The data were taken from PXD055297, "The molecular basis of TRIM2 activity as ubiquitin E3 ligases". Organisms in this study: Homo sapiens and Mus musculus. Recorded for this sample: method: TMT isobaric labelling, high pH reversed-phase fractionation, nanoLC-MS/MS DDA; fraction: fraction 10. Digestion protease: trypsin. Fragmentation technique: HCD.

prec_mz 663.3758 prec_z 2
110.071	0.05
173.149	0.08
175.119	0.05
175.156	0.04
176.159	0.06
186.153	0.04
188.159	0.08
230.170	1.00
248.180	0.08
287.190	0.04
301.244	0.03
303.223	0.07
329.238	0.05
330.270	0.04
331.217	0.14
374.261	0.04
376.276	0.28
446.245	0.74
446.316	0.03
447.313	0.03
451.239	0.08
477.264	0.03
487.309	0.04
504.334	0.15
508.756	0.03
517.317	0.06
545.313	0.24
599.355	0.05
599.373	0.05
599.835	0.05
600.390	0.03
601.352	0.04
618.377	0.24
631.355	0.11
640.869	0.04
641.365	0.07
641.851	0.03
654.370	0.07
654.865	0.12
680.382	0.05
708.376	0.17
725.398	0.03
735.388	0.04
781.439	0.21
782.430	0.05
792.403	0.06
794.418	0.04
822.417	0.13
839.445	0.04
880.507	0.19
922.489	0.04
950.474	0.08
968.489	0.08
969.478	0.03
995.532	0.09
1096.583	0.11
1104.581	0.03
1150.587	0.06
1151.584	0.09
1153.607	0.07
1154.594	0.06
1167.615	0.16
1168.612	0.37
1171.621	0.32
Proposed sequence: [TMT6plex]-TDVYNQK[TMT6plex]
Certainty: near certain, 99%
Modifications: a TMT 6/10/11-plex tag on the N-terminus and a TMT 6/10/11-plex tag on K7; Formula: C53[13C]8H98N12[15N]2O18; Precursor error: -1.7 ppm; Cleavages seen: 6 of 6; Neutral mass: 1324.737 Da; Order not fixed by the main ion series: none
Labelled peaks: y1 376.276; y2 504.334; y3 618.377; y4 781.439; y5 880.507; y6 995.532; b1 331.217; b2 446.245; b3 545.313; b4 708.376; b5 822.417; b6 950.474; y2-NH3 487.309; y3-NH3 601.352; a1 303.223; a3 517.317; a4 680.382; a5 794.418; precursor-H2O^2 654.370; precursor-NH3^2 654.865; tag ion 230.170